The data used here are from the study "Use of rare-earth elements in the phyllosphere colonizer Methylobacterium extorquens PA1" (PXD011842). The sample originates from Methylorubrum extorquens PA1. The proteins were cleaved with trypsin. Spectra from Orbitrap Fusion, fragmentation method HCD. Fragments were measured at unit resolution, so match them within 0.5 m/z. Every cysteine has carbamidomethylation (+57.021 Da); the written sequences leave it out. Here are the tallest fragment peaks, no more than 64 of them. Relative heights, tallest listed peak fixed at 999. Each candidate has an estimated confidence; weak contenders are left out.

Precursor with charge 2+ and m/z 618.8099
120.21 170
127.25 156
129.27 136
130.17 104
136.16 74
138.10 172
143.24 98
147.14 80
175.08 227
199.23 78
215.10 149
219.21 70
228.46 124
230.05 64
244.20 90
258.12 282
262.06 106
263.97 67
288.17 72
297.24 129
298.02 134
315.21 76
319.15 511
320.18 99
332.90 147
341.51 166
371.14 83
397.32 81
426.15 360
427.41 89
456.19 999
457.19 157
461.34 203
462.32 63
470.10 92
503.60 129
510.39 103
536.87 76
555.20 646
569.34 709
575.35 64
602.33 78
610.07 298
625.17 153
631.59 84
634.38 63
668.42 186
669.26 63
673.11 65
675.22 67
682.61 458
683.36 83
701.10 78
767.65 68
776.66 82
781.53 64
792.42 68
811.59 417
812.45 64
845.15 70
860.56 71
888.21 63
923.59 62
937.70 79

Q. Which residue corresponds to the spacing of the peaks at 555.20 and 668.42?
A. The gap is 113.22, which matches leucine or isoleucine (L/I), residue mass 113.08.

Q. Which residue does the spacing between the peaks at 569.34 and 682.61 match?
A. Here the gap is 113.27, a match for leucine or isoleucine (L/I) with its residue mass of 113.08.

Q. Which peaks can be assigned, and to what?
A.
| m/z | ion |
|---|---|
| 175.08 | y1 |
| 244.20 | y2-H2O |
| 262.06 | y2 |
| 298.02 | b2 |
| 319.15 | y3 |
| 426.15 | b3 |
| 456.19 | y4 |
| 457.19 | y4 isotope |
| 555.20 | b4 |
| 569.34 | y5 |
| 610.07 | precursor-H2O++ |
| 668.42 | b5 |
| 669.26 | b5 isotope |
| 682.61 | y6 |
| 811.59 | y7 |
| 812.45 | y7 isotope |

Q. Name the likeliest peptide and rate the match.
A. [Gln->pyro-Glu]-QWQELLHGSR - firm